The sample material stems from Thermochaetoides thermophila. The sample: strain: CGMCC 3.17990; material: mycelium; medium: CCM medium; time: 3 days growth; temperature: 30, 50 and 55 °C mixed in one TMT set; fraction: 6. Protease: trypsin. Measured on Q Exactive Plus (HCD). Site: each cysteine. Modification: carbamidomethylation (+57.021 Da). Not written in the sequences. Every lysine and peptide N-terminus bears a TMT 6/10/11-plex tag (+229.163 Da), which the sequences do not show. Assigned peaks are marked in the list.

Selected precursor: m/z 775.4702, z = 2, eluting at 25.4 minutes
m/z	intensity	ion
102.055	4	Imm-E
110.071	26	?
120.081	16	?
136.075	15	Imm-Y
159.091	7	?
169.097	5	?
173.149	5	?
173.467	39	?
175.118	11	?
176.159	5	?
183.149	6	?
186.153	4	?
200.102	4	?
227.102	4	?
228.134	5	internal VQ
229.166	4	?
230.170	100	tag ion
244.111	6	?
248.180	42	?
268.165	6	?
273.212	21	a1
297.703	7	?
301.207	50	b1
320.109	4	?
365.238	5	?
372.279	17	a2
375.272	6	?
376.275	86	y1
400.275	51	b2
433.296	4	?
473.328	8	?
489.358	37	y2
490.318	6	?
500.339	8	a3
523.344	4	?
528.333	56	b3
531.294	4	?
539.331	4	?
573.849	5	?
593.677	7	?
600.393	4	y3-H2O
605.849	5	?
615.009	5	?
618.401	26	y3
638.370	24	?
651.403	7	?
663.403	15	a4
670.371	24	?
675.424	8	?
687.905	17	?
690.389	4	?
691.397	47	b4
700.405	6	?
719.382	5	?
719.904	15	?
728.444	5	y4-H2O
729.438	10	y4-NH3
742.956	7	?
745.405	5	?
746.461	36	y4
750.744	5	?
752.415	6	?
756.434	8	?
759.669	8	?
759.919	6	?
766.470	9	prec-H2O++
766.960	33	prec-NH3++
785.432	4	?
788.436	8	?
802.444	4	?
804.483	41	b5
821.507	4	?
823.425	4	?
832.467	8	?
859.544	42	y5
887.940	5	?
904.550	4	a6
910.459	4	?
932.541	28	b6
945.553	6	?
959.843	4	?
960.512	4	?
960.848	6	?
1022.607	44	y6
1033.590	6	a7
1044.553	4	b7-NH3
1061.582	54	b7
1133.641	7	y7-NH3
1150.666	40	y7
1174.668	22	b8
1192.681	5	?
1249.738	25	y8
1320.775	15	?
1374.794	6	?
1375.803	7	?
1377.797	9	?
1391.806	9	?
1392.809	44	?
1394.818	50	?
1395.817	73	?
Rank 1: AVQYLQEIK
Conf.: 99%
Modified residues: only the fixed ones | Formula: C66[13C]8H122N14[15N]2O19 | Calculated monoisotopic mass: 1548.9281 Da | Share of listed intensity explained: 58% | Bond coverage: 8 of 8 | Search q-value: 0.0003 | Source protein: Elongation factor 2 (CTHT_0033570, G0S5T7) | Residues whose order the peaks leave open: none